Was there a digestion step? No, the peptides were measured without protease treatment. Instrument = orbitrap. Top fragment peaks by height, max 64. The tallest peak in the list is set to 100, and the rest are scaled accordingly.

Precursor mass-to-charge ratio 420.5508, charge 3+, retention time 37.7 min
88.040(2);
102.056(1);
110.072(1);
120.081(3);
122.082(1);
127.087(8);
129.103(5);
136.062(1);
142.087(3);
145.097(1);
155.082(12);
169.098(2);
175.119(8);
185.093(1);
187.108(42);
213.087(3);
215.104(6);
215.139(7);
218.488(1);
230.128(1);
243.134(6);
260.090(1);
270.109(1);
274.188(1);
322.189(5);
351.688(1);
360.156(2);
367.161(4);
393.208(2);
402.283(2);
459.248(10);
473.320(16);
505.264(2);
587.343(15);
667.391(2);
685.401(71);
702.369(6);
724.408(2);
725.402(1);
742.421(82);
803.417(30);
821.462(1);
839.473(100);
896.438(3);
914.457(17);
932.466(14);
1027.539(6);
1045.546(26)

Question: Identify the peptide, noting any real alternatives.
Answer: DVLETDKHFR
Estimated confidence: 99%
Could also be: -

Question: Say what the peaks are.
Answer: {"y1": 175.119, "y2": 322.189, "y3": 459.248, "y3^2": 230.128, "y4": 587.343, "y5": 702.369, "y5^2": 351.688, "y6": 803.417, "y7": 932.466, "y8": 1045.546, "b2": 215.104, "y6-18^2": 393.208, "y7-18": 914.457, "y8-18": 1027.539, "a1": 88.040, "a2": 187.108, "imm E": 102.056, "imm H": 110.072, "imm F": 120.081}
Another precursor seems to contribute: PGPDAKVR (2+), giving b2 155.082, y2 274.188, b4 367.161, y3 402.283, y4 473.320, y6 685.401, y7 742.421